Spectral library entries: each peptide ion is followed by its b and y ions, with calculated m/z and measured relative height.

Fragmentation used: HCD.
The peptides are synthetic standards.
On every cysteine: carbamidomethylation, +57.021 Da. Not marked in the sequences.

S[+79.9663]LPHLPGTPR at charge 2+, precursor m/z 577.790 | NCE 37
175.1190 -> I=5 y1
272.1717 -> I=3 y2
389.2219 -> I=22 y7^2+
430.2408 -> I=2 y4
437.7483 -> I=15 y8^2+
527.2936 -> I=100 y5
640.3777 -> I=39 y6
777.4366 -> I=33 y7
874.4894 -> I=10 y8

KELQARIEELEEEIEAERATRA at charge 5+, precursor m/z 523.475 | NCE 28
246.1561 -> I=1 y2
258.1448 -> I=2 b2
287.6746 -> I=2 y5^2+
339.5210 -> I=7 y9^3+
347.2037 -> I=2 y3
352.1959 -> I=7 y6^2+
363.7165 -> I=2 b6^2+
371.2289 -> I=1 b3
387.7145 -> I=29 y7^2+
420.2585 -> I=3 b7^2+
425.5493 -> I=2 y11^3+
447.2454 -> I=2 b11^3+
452.2358 -> I=79 y8^2+
484.7798 -> I=16 b8^2+
508.7778 -> I=78 y9^2+
549.3011 -> I=100 b9^2+
573.2991 -> I=67 y10^2+
605.8431 -> I=78 b10^2+
637.8204 -> I=100 y11^2+
670.3644 -> I=46 b11^2+
702.3417 -> I=19 y12^2+
734.8857 -> I=22 b12^2+
756.3887 -> I=3 b19^3+
799.4070 -> I=13 b13^2+
1097.5950 -> I=2 b9

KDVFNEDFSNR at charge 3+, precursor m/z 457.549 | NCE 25
175.1190 -> I=6 y1
188.6006 -> I=2 y3^2+
244.1292 -> I=8 b2
262.1348 -> I=21 y4^2+
289.1619 -> I=25 y2
302.6581 -> I=4 b5^2+
319.6483 -> I=4 y5^2+
343.1976 -> I=40 b3
367.1794 -> I=6 b6^2+
376.1939 -> I=100 y3
384.1696 -> I=2 y6^2+
424.6929 -> I=4 b7^2+
441.1910 -> I=2 y7^2+
490.2660 -> I=35 b4
523.2623 -> I=90 y4
604.3090 -> I=23 b5
638.2892 -> I=52 y5
733.3515 -> I=11 b6
767.3318 -> I=9 y6
848.3785 -> I=25 b7

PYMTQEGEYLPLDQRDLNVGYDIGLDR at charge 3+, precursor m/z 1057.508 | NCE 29
175.1190 -> I=31 y1
261.1234 -> I=100 b2
290.1459 -> I=3 y2
392.1638 -> I=31 b3
460.2514 -> I=4 y4
493.2115 -> I=15 b4
573.3355 -> I=66 y5
621.2701 -> I=10 b5
688.3624 -> I=3 y6
750.3127 -> I=13 b6
807.3342 -> I=3 b7
817.4183 -> I=76 y14^2+
851.4258 -> I=3 y7
874.9318 -> I=6 y15^2+
908.4472 -> I=12 y8
936.3768 -> I=10 b8
980.0002 -> I=69 y17^2+
1036.5422 -> I=19 y18^2+
1099.4401 -> I=7 b9
1118.0739 -> I=21 y19^2+
1121.5586 -> I=4 y10
1182.5951 -> I=7 y20^2+
1211.1058 -> I=46 y21^2+
1234.6426 -> I=7 y11
1275.6272 -> I=24 y22^2+
1339.6565 -> I=13 y23^2+
1390.1803 -> I=21 y24^2+
1455.7006 -> I=12 y25^2+
1633.8292 -> I=3 y14

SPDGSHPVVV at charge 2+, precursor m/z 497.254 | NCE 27
118.0863 -> I=23 y1
185.0921 -> I=22 b2
217.1547 -> I=49 y2
300.1190 -> I=13 b3
339.6457 -> I=6 b7^2+
357.1405 -> I=2 b4
389.1799 -> I=100 b8^2+
413.2758 -> I=20 y4
438.7141 -> I=95 b9^2+
444.1725 -> I=1 b5
453.7376 -> I=53 y9^2+
550.3348 -> I=2 y5
581.2314 -> I=26 b6
637.3668 -> I=2 y6
678.2842 -> I=3 b7
694.3882 -> I=14 y7
777.3526 -> I=55 b8
809.4152 -> I=36 y8
876.4210 -> I=32 b9
906.4680 -> I=4 y9

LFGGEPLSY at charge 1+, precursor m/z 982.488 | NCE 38
182.0812 -> I=41 y1
261.1598 -> I=30 b2
269.1132 -> I=100 y2
318.1812 -> I=13 b3
375.2027 -> I=10 b4
382.1973 -> I=18 y3
479.2500 -> I=59 y4
504.2453 -> I=6 b5
601.2980 -> I=6 b6

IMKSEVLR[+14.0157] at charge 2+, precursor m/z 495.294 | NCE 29
189.1346 -> I=15 y1
245.1318 -> I=9 b2
302.2187 -> I=2 y2
373.2268 -> I=71 b3
401.2871 -> I=6 y3
438.7522 -> I=54 y7^2+
460.2588 -> I=6 b4
530.3297 -> I=14 y4
617.3617 -> I=100 y5
745.4567 -> I=99 y6
876.4971 -> I=27 y7

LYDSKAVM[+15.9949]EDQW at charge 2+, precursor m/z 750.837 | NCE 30
205.0972 -> I=100 y1
277.1547 -> I=89 b2
333.1557 -> I=35 y2
392.1816 -> I=50 b3
448.1827 -> I=9 y3
462.7284 -> I=5 b8^2+
479.2137 -> I=24 b4
527.2497 -> I=3 b9^2+
577.2253 -> I=5 y4
584.7632 -> I=17 b10^2+
607.3086 -> I=27 b5
648.7925 -> I=5 b11^2+
678.3457 -> I=60 b6
724.2607 -> I=17 y5
777.4141 -> I=68 b7
823.3291 -> I=3 y6
894.3662 -> I=4 y7
924.4495 -> I=30 b8
1022.4612 -> I=9 y8
1053.4921 -> I=16 b9
1109.4932 -> I=15 y9
1168.5190 -> I=55 b10
1224.5201 -> I=47 y10
1296.5776 -> I=29 b11
1387.5835 -> I=10 y11

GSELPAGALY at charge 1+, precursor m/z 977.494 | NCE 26
274.1034 -> I=7 b3
387.1874 -> I=6 b4
423.2238 -> I=1 y4
484.2402 -> I=3 b5
555.2773 -> I=7 b6
591.3137 -> I=100 y6
612.2988 -> I=6 b7
683.3359 -> I=37 b8
704.3978 -> I=8 y7
796.4199 -> I=25 b9

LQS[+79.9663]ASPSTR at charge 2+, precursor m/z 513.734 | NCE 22
175.1190 -> I=2 y1
242.1499 -> I=81 b2
276.1666 -> I=2 y2
363.1987 -> I=3 y3
409.1483 -> I=17 b3
457.1924 -> I=48 y8^2+
460.2514 -> I=66 y4
480.1854 -> I=4 b4
547.2834 -> I=51 y5
567.2174 -> I=21 b5
618.3206 -> I=27 y6
785.3189 -> I=100 y7
913.3775 -> I=1 y8

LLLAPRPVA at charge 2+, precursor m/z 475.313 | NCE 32
227.1754 -> I=45 b2
270.1686 -> I=6 y5^2+
286.1761 -> I=5 y3
340.2595 -> I=8 b3
442.2773 -> I=2 y4
539.3300 -> I=57 y5
610.3671 -> I=44 y6
723.4512 -> I=100 y7
836.5353 -> I=8 y8

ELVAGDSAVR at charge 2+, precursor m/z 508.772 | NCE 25
175.1190 -> I=4 y1
243.1339 -> I=41 b2
274.1874 -> I=2 y2
338.1747 -> I=3 y7^2+
342.2024 -> I=13 b3
345.2245 -> I=2 y3
387.7089 -> I=17 y8^2+
413.2395 -> I=3 b4
432.2565 -> I=13 y4
444.2509 -> I=1 y9^2+
547.2834 -> I=10 y5
604.3049 -> I=72 y6
675.3420 -> I=100 y7
774.4105 -> I=47 y8